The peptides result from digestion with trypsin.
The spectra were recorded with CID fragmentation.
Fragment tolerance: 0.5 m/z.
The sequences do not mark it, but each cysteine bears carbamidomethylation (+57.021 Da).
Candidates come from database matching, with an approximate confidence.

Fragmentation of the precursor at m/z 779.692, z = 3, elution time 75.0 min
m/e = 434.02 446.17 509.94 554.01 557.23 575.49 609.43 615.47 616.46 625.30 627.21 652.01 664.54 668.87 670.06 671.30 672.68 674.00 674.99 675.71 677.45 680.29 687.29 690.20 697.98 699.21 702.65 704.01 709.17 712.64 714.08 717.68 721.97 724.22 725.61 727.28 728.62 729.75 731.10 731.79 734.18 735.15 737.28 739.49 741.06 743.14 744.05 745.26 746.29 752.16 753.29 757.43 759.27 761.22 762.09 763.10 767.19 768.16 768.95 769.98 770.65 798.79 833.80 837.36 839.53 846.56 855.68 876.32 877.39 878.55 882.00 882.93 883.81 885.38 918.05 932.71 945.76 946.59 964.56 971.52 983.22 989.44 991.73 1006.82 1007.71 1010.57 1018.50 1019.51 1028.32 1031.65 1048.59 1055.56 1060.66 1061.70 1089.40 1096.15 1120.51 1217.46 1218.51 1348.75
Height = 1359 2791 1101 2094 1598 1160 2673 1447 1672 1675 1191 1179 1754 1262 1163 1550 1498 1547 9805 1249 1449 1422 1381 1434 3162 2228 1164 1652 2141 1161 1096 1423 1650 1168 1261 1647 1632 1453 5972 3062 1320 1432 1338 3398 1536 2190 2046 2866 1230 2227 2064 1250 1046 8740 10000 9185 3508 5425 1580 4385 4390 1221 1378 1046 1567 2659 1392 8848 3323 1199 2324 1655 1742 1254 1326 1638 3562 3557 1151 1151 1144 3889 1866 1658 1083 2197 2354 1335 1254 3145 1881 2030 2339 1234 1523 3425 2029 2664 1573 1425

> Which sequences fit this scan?
* NLGAGDVNNYAQMIDDAEGLEK, near certain, 99%

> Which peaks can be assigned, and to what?
446.17 [y4], 761.22 [y7], 876.32 [y8], 989.44 [y9], 1120.51 [y10], 798.79 [y14 2+], 1055.56 [y20 2+], 627.21 [b7], 1089.40 [b11], 1217.46 [b12], 609.43 [b12 2+], 674.99 [b13 2+], 731.10 [b14 2+], 882.00 [b17 2+], 1031.65 [b20 2+], 1096.15 [b21 2+], 557.23 [y5-H2O], 724.22 [b8-NH3], 837.36 [b9-H2O or b16-H2O 2+], 877.39 [y8 M+1], 1218.51 [b12 M+1]

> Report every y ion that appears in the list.
y4, y7, y8, y9, y10, y14 and y20.

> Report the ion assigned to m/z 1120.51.
m/z 1120.51 is labelled y10, which refers to the last 10 residues (MIDDAEGLEK), charge 1+.

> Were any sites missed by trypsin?
There are none.

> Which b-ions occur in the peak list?
b7, b11, b12, b13, b14, b17, b20 and b21.